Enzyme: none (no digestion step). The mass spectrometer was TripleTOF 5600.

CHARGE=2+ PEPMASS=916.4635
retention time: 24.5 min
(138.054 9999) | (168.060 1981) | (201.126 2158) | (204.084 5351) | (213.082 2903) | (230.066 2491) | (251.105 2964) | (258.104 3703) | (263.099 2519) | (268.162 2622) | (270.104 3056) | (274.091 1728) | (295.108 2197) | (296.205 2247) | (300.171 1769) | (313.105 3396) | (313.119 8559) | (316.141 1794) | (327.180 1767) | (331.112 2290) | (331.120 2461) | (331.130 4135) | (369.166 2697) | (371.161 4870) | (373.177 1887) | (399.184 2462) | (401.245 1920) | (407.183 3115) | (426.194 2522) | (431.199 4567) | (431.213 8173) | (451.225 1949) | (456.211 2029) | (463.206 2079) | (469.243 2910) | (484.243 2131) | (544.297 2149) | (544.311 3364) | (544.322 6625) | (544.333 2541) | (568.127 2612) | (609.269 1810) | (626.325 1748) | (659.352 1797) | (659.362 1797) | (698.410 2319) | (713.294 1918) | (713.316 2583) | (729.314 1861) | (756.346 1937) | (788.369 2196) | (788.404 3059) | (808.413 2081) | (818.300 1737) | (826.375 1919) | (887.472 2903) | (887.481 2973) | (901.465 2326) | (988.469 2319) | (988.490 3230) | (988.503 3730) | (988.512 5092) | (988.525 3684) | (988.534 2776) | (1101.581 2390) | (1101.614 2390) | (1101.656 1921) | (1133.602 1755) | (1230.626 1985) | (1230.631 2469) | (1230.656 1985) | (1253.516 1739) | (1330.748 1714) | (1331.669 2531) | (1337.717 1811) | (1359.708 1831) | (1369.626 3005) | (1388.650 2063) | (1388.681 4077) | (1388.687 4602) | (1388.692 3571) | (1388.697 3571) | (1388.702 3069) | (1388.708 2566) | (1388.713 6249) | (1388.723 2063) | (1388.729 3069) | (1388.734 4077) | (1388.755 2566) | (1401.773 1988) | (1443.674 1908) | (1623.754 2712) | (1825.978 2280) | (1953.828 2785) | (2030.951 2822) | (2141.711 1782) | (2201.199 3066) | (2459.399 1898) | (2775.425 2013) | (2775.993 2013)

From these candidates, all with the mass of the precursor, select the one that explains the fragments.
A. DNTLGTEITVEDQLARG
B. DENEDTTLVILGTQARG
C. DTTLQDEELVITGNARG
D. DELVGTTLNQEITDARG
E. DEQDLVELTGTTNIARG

A

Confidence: 0.99
Fragment assignments:
  313.12 b3-H2O
  331.12 b3
  426.19 b4-H2O
  544.32 y5
  659.35 y6
  713.32 b7-H2O
  788.40 y7
  826.38 b8-H2O
  887.47 y8
  988.50 y9
  1101.58 y10
  1230.63 y11
  1331.67 y12
  1388.70 y13